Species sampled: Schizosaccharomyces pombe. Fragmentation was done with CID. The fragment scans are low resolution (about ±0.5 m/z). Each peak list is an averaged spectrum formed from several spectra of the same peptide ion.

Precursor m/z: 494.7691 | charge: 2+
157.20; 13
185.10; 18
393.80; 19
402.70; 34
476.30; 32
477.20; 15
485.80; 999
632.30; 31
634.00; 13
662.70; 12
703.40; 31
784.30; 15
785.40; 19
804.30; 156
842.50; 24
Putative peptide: ALTADEIQK [99%]
Mods: none; Formula: C42H73N11O16; Calculated mass: 987.5237 Da; Share of listed intensity explained: 90%; From protein: Cytosine-containing mismatch-binding protein 1 (cmb1, Q10241); Stretches of unproven order: A1-L2, D5-Q8
Fragment ions: {"b2": 185.10, "y7++": 402.70, "precursor-H2O++": 485.80, "y5": 632.30, "y6": 703.40, "y7": 804.30, "b8": 842.50}